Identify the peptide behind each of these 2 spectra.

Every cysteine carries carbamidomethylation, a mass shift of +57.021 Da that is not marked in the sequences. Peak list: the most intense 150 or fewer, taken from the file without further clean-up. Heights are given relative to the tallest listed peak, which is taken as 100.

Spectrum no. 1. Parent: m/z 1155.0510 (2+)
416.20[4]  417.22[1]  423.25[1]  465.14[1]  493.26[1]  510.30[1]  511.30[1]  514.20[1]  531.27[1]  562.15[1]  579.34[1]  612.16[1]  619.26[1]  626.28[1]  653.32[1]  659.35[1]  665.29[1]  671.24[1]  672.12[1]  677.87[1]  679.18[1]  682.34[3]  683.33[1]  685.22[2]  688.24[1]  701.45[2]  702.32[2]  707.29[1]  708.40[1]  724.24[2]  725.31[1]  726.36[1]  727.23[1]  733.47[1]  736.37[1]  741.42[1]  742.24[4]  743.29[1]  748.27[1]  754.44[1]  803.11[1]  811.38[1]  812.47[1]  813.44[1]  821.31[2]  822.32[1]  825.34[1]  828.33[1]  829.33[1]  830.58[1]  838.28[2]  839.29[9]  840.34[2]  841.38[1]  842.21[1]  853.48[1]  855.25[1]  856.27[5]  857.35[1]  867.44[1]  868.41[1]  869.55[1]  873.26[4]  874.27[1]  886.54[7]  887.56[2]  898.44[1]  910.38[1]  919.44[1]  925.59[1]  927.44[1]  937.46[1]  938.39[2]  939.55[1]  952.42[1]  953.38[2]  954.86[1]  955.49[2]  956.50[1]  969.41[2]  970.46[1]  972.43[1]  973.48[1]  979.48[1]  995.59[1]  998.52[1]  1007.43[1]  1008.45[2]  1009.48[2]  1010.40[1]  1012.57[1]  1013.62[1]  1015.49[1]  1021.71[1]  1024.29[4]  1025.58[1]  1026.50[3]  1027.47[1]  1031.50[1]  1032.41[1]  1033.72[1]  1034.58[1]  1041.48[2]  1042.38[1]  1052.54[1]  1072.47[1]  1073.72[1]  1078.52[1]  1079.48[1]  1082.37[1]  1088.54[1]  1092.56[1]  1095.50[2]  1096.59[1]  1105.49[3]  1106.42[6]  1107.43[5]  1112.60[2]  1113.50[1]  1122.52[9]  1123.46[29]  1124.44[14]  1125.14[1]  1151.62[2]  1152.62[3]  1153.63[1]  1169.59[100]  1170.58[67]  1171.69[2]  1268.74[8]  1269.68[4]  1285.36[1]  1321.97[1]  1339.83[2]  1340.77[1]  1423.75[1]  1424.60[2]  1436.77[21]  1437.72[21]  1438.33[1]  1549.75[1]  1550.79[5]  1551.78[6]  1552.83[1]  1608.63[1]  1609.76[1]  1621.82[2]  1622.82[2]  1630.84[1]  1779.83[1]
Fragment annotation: 416.20: y3 +IQR, 701.45: y6 +GID, 886.54: y8 +GQ, 1169.59: y10 +PW, 1268.74: y11 +V, 1436.77: y13 +PA, 1550.79: y14 +N, 1621.82: y15 +A, 873.26: b9, 1041.48: b11 +PA, 1152.62: y10-NH3, 742.24: b8-NH3, 856.27: b9-NH3, 1024.29: b11-NH3, 1122.52: b12-H2O, 1123.46: b12-NH3, 417.22: y3 13C, 743.29: b8-NH3 13C, 857.35: b9-NH3 13C, 874.27: b9 13C, 887.56: y8 13C, 1042.38: b11 13C, 1124.44: b12-NH3 13C, 1153.63: y10-NH3 13C, 1170.58: y10 13C, 1269.68: y11 13C, 1437.72: y13 13C, 1622.82: y15 13C
Potential peptides:
1) GNAGDCLANPAVPWGQGIDIQR (0.99)

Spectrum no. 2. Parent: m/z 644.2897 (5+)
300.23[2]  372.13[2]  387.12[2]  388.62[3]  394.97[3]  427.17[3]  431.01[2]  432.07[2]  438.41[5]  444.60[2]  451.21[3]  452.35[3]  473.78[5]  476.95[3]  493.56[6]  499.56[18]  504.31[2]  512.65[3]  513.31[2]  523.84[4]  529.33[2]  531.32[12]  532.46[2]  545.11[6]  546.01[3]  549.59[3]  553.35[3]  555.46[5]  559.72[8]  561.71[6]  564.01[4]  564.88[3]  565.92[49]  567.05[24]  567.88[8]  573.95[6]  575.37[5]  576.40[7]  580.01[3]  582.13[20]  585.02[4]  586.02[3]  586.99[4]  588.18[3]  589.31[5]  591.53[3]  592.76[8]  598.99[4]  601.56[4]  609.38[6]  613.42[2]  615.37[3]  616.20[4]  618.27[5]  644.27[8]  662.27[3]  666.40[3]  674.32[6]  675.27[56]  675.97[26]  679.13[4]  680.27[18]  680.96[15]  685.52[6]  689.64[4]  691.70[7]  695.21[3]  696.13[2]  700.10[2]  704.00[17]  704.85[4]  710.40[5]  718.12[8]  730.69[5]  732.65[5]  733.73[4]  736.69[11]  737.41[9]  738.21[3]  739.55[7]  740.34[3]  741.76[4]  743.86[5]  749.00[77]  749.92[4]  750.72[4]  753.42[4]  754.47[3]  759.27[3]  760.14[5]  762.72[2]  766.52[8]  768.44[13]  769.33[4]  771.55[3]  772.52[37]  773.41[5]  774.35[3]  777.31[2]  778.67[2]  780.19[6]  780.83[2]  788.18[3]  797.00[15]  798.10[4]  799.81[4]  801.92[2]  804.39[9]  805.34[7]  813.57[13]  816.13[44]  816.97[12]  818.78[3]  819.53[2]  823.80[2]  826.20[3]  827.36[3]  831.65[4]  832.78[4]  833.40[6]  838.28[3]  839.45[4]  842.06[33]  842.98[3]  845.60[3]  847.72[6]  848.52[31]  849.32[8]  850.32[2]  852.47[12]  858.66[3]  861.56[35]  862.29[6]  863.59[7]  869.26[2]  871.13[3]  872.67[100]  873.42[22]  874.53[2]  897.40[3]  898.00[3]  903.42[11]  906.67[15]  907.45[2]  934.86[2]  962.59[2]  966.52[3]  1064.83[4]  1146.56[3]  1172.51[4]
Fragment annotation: 531.32: y5, 675.27: y12^2, 749.00: y13^2 +F, 813.57: y14^2 +E, 842.06: y15^2 +G, 772.52: y21^3, 804.39: b6, 903.42: b7 +V, 1146.56: b10 +GEG, 704.00: b12^2 +ME, 768.44: b13^2 +E, 797.00: b14^2 +G, 861.56: b15^2 +E, 852.47: b15-H2O^2, 906.67: y16^2 or y8, 532.46: y5 13C
Potential peptides:
1) AFVHWYVGEGMEEGEFSEAREDMAALEK (0.99)

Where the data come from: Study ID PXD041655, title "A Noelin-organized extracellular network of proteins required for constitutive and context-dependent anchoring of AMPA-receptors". Species in the dataset: Mus musculus and Rattus norvegicus. The digesting enzyme was trypsin. The peptide ions were fragmented by CID. Fragment tolerance: 0.5 m/z.